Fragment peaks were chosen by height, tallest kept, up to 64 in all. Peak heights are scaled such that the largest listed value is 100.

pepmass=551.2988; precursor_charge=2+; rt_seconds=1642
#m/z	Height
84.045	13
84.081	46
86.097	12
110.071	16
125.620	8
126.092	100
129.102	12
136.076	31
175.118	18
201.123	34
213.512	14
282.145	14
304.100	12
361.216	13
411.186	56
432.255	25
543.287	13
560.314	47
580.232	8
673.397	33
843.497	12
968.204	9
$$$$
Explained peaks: 175.118 y1+ +R, 361.216 y3+ +SV, 432.255 y4+ +A, 560.314 y5+ +Q, 673.397 y6+ +L, 843.497 y7+ +K[Acetyl], 543.287 y5-NH3+, 411.186 b3-H2O+, 84.045 imm. E-H2O, 86.097 imm. L/I, 126.092 imm. K(ac)-NH3
Possible peptides:
#1 EEK[Acetyl]LQASVR: 0.99
Mods: acetylation on K3
Chemical formula: C46H80N14O17
Calculated mass: 1100.5826 Da
Error: +0.4 ppm
Bonds covered: 6 of 8
Organism: Homo sapiens
Residues the ladder does not order: S7-V8

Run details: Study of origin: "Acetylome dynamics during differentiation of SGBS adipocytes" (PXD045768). The biological source of the sample is Homo sapiens. Conditions of this sample: strain: SGBS; material: differentiating adipocytes (cells); treatment: adipogenic differentiation; extract: acetyl-lysine immunoaffinity enriched peptides. The protein sample was treated with trypsin for digestion. MS used: Q Exactive HF.